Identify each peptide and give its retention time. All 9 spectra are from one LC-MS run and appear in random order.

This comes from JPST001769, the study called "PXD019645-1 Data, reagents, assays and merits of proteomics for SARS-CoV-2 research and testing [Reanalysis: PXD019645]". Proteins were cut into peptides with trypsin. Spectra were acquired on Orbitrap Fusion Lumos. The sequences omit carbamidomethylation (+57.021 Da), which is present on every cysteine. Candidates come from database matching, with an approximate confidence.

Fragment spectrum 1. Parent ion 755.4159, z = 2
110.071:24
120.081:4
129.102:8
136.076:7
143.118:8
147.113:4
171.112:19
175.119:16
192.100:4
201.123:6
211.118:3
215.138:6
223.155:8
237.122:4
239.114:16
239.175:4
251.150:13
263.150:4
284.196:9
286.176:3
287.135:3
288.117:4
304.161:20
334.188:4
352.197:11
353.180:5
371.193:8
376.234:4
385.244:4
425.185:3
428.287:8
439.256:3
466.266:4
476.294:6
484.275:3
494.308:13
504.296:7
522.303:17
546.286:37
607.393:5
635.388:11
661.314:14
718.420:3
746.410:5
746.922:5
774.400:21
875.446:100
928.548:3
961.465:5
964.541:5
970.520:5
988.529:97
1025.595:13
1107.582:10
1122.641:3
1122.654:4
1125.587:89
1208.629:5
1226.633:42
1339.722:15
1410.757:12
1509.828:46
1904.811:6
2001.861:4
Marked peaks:
175.119,y1
304.161,y2
546.286,y4
661.314,y5
774.400,y6
875.446,y7
988.529,y8
1125.587,y9
1226.633,y10
1339.722,y11
1410.757,y12
171.112,b2
284.196,b3
385.244,b4
522.303,b5
635.388,b6
964.541,b9
287.135,y2-NH3
970.520,y8-H2O
1107.582,y9-H2O
1208.629,y10-H2O
504.296,b5-H2O
718.420,b7-H2O
143.118,a2
494.308,a5
607.393,a6
746.410,parent-H2O²⁺
1509.828,parent
211.118,internal-TH-CO
215.138,internal-LT
223.155,internal-HL-CO
239.114,internal-TH
251.150,internal-HL
286.176,internal-ALT
334.188,internal-LTH-H2O
352.197,internal-LTH
110.071,imm H
Sequence: VALTHLTLDLEER
Reliability: very strong
RT: 11.1 min

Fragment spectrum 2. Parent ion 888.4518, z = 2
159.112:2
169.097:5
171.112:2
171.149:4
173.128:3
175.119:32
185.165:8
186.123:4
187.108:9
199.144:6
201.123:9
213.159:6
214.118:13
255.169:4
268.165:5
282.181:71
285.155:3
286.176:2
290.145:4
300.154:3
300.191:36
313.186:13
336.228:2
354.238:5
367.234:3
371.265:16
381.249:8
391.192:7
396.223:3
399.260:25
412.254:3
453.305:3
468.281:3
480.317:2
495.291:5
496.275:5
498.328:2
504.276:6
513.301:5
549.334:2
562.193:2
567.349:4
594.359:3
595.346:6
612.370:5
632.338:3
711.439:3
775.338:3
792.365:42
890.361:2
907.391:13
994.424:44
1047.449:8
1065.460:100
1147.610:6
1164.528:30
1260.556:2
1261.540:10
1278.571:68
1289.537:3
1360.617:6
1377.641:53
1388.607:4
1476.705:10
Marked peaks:
175.119,y1
290.145,y2
391.192,y3
504.276,y4
632.338,y5
792.365,y6
907.391,y7
994.424,y8
1065.460,y9
1164.528,y10
1278.571,y11
1377.641,y12
1476.705,y13
187.108,b2
300.191,b3
399.260,b4
498.328,b5
612.370,b6
711.439,b7
775.338,y6-NH3
890.361,y7-NH3
1047.449,y9-H2O
1260.556,y11-H2O
1261.540,y11-NH3
1360.617,y12-NH3
169.097,b2-H2O
282.181,b3-H2O
381.249,b4-H2O
480.317,b5-H2O
594.359,b6-H2O
595.346,b6-NH3
159.112,a2
371.265,a4
171.112,internal-VA
171.149,internal-VV-CO
173.128,internal-SL-CO
185.165,internal-LV-CO
186.123,internal-VN-CO
199.144,internal-VV
201.123,internal-SL
213.159,internal-LV
214.118,internal-VN
285.155,internal-NVA
313.186,internal-VVN
412.254,internal-VVNV
Sequence: VSLVVNVASDCQLTDR
Reliability: very strong
RT: 11.6 min

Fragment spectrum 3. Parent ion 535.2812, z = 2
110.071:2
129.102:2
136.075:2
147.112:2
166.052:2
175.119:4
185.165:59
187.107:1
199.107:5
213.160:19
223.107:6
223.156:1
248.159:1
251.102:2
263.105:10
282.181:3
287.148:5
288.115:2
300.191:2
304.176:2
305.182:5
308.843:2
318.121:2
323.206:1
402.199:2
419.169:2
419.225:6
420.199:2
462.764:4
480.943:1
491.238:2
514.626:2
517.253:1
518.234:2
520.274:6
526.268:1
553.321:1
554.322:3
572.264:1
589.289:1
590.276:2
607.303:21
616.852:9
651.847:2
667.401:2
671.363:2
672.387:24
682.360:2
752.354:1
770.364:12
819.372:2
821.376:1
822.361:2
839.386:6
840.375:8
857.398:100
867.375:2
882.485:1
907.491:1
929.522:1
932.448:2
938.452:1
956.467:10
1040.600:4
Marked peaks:
147.112,y1
248.159,y2
305.182,y3
419.225,y4
520.274,y5
607.303,y6
770.364,y7
857.398,y8
956.467,y9
213.160,b2
300.191,b3
129.102,y1-H2O
402.199,y4-NH3
589.289,y6-H2O
590.276,y6-NH3
752.354,y7-H2O
839.386,y8-H2O
840.375,y8-NH3
420.199,y8-H2O²⁺
938.452,y9-H2O
282.181,b3-H2O
185.165,a2
187.107,internal-VS
223.107,internal-SY-CO
251.102,internal-SY
136.075,imm Y
Sequence: LVSYSTNGTK
Reliability: very strong
RT: 4.7 min

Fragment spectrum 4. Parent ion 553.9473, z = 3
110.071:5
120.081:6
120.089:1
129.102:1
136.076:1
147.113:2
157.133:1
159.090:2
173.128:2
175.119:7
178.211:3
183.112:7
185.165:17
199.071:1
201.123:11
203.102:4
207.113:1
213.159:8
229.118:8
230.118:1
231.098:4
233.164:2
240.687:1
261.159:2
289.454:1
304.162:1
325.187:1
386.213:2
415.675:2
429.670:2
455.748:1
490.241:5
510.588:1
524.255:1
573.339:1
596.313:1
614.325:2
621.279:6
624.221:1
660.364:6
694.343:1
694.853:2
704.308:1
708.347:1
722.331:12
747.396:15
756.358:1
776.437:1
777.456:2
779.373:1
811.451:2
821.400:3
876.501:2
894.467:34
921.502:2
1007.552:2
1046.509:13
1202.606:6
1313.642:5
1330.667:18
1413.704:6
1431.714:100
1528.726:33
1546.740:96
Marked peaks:
175.119,y1
304.162,y2
490.241,y3
621.279,y4
722.331,y5
821.400,y6
1046.509,y8
1202.606,y9
1330.667,y10
1431.714,y11
1546.740,y12
229.118,b2
614.325,b5
1313.642,y10-NH3
1413.704,y11-H2O
1528.726,y12-H2O
596.313,b5-H2O
201.123,a2
325.187,internal-PQV
386.213,internal-TQR
159.090,imm W
Sequence: LDTQRPQVTMWER
Reliability: very strong
RT: 8.3 min

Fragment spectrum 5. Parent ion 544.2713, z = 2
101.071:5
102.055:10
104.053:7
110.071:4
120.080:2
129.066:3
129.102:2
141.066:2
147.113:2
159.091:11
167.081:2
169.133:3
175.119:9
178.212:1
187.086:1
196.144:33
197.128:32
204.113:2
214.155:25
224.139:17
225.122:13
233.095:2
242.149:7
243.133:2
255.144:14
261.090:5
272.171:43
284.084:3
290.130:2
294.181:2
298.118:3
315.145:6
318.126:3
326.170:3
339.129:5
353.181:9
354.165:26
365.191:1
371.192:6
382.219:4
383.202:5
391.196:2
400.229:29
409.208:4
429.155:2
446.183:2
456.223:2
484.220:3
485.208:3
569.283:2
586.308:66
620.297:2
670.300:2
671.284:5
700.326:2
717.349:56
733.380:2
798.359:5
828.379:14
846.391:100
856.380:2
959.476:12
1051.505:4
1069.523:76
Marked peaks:
175.119,y1
272.171,y2
400.229,y3
586.308,y4
717.349,y5
846.391,y6
959.476,y7
242.149,b2
371.192,b3
255.144,y2-NH3
382.219,y3-H2O
383.202,y3-NH3
569.283,y4-NH3
700.326,y5-NH3
828.379,y6-H2O
224.139,b2-H2O
225.122,b2-NH3
353.181,b3-H2O
354.165,b3-NH3
484.220,b4-H2O
485.208,b4-NH3
670.300,b5-H2O
671.284,b5-NH3
798.359,b6-H2O
101.071,a1
214.155,a2
233.095,internal-EM-CO
243.133,internal-LE
261.090,internal-EM
290.130,internal-MW-CO
315.145,internal-WQ
318.126,internal-MW
446.183,internal-MWQ
102.055,imm E
104.053,imm M
159.091,imm W
Sequence: QLEMWQPR
Reliability: very strong
RT: 9.3 min

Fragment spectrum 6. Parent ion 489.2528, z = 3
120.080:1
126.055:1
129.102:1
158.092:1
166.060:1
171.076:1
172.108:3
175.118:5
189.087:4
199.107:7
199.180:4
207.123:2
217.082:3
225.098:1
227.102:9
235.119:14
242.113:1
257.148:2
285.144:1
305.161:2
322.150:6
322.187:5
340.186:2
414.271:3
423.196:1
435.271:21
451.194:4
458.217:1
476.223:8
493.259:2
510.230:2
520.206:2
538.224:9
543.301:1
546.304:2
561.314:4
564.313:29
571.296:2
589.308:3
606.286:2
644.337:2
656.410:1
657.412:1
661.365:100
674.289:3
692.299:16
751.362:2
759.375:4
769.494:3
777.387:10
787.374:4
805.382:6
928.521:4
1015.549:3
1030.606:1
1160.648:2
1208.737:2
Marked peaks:
175.118,y1
322.187,y2
435.271,y3
564.313,y4
661.365,y5
928.521,y8
1015.549,y9
217.082,b2
451.194,b4
538.224,b5
692.299,b7
805.382,b8
158.092,y1-NH3
305.161,y2-NH3
546.304,y4-H2O
644.337,y5-NH3
674.289,b7-H2O
787.374,b8-H2O
189.087,a2
423.196,a4
510.230,a5
777.387,a8
199.107,internal-EP-CO
207.123,internal-PH-CO
225.098,internal-HS
227.102,internal-EP
235.119,internal-PH
242.113,internal-SPG
322.150,internal-PHS
340.186,internal-IPE
476.223,internal-PHSPG
589.308,internal-PHSPGI
120.080,imm F
Sequence: SEPHSPGIPEIFR
Reliability: very strong
RT: 9.8 min

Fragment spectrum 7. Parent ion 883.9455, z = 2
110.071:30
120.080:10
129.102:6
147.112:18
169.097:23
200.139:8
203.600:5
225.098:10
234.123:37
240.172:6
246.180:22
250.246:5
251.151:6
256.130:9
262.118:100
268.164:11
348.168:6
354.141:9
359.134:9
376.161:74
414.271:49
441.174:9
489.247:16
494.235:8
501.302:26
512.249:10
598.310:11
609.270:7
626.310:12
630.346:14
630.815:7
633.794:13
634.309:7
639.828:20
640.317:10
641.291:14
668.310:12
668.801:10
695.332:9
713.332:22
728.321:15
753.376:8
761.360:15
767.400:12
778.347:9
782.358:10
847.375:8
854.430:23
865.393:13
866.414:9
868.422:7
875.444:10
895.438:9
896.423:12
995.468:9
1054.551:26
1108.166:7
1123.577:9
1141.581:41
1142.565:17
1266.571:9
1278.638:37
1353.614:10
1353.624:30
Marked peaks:
147.112,y1
246.180,y2
414.271,y4
501.302,y5
630.346,y6
767.400,y7
854.430,y8
1054.551,y10
1141.581,y11
1278.638,y12
639.828,y12²⁺
262.118,b2
376.161,b3
489.247,b4
626.310,b5
713.332,b6
1266.571,b11
633.794,b11²⁺
1353.614,b12
761.360,b14²⁺
129.102,y1-H2O
1123.577,y11-H2O
630.815,y12-H2O²⁺
359.134,b3-NH3
609.270,b5-NH3
695.332,b6-H2O
782.358,b7-H2O
895.438,b8-H2O
896.423,b8-NH3
668.310,b12-H2O²⁺
668.801,b12-NH3²⁺
234.123,a2
348.168,a3
598.310,a5
169.097,internal-PA
225.098,internal-HS
251.151,internal-IH
256.130,internal-SPA
268.164,internal-PAV
354.141,internal-SHE
441.174,internal-SHES
110.071,imm H
120.080,imm F
Sequence: NFNIHSSISHESPAVK
Reliability: very strong
RT: 6.1 min

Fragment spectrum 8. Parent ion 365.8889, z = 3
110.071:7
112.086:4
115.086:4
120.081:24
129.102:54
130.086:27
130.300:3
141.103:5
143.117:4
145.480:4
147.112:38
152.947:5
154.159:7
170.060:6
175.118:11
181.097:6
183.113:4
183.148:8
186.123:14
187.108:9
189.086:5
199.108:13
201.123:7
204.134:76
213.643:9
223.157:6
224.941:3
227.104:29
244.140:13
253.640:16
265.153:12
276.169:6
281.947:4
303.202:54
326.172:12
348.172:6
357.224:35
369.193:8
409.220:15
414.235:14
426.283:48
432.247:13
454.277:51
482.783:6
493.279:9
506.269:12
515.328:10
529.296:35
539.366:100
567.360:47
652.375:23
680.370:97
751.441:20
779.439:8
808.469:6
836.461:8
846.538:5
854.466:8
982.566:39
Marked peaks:
147.112,y1
204.134,y2
303.202,y3
432.247,y4
529.296,y5
265.153,y5²⁺
982.566,y9
201.123,b2
357.224,b3
454.277,b4
567.360,b5
129.102,y1-H2O
130.086,y1-NH3
186.123,y2-H2O
187.108,y2-NH3
414.235,y4-H2O
482.783,y9-H2O²⁺
183.113,b2-H2O
426.283,a4
539.366,a5
199.108,internal-PE-CO
227.104,internal-PE
244.140,internal-SR
326.172,internal-PEV
112.086,imm R-NH3
Sequence: ISRPLPEVGK
Reliability: very strong
RT: 5.5 min

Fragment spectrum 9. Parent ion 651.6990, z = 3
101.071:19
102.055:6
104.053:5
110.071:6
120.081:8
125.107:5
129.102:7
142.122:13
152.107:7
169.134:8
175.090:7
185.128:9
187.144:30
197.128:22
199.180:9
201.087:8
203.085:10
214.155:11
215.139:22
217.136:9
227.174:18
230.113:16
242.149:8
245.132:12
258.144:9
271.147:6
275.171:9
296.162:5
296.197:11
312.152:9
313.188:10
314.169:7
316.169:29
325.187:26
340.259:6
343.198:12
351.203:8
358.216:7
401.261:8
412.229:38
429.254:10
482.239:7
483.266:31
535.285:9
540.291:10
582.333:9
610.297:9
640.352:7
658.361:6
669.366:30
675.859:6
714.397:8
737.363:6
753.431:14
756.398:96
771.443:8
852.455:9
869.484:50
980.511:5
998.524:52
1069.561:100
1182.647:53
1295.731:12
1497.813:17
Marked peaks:
275.171,y2
412.229,y3
483.266,y4
582.333,y5
669.366,y6
756.398,y7
869.484,y8
998.524,y9
1069.561,y10
535.285,y10²⁺
1182.647,y11
1295.731,y12
1497.813,y14
215.139,b2
343.198,b3
658.361,b6
771.443,b7
129.102,y1-H2O
258.144,y2-NH3
852.455,y8-NH3
980.511,y9-H2O
197.128,b2-H2O
325.187,b3-H2O
640.352,b6-H2O
753.431,b7-H2O
187.144,a2
175.090,internal-AM-CO
185.128,internal-LA
199.180,internal-LL-CO
201.087,internal-AE
203.085,internal-AM
214.155,internal-QL-CO
217.136,internal-ML-CO
227.174,internal-LL
230.113,internal-TQ
242.149,internal-QL
245.132,internal-ML
296.162,internal-LAE-H2O
313.188,internal-QLA
314.169,internal-LAE
316.169,internal-LAM
358.216,internal-MLL
429.254,internal-LAML
101.071,imm Q
102.055,imm E
104.053,imm M
110.071,imm H
Sequence: LTQLAMLLAEISSVAHQK
Reliability: very strong
RT: 16.5 min